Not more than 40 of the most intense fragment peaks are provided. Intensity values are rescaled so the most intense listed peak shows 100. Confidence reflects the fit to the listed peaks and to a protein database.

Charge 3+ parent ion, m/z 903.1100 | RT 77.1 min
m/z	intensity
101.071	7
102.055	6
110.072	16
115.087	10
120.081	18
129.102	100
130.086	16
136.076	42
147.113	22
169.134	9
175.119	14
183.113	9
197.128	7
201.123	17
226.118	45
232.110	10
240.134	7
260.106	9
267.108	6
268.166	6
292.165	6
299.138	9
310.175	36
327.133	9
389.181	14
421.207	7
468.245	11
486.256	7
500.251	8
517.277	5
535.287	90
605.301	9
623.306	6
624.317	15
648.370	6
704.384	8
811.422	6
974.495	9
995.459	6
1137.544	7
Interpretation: EVKEHVGTDQFGNKYYYIPQYK via the M+1 peak [50%] or EVKEHVGTDQFGN[Deamidated]KYYYIPQYK [20%] or EVKEHVGTDQ[Deamidated]FGNKYYYIPQYK [15%]
Measured neutral mass: 2706.308 Da (M+1 peak)
Ion assignments for the leading candidate:
101.071	7	imm Q
102.055	6	a1
110.072	16	imm H
115.087	10	none
120.081	18	imm F
129.102	100	y1-18
130.086	16	y1-17
136.076	42	imm Y
147.113	22	y1
169.134	9	none
175.119	14	none
183.113	9	none
197.128	7	none
201.123	17	a2
226.118	45	internal-PQ
232.110	10	none
240.134	7	none
260.106	9	none
267.108	6	internal-EH
268.166	6	none
292.165	6	y2-18
299.138	9	internal-YY-28
310.175	36	y2
327.133	9	internal-YY
389.181	14	internal-PQY
421.207	7	y3-17
468.245	11	b4-18
486.256	7	b4
500.251	8	none
517.277	5	y4-18
535.287	90	y4
605.301	9	b5-18
623.306	6	b5
624.317	15	none
648.370	6	y5
704.384	8	none
811.422	6	y6
974.495	9	y7
995.459	6	none
1137.544	7	y8

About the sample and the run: Taxon: Homo sapiens. Breast tumor biopsy proteomes were interpreted against reference proteome profiles of primary mammary fibroblasts (quiescent, TGFβ- or IL-1β-treated) and of a breast carcinoma cell line. This dataset holds the reference profile of untreated ZR-75-1 breast cancer cells, cytoplasmic fraction, analysed by label-free shotgun proteomics. The sample was digested using trypsin. Fragmentation used: HCD.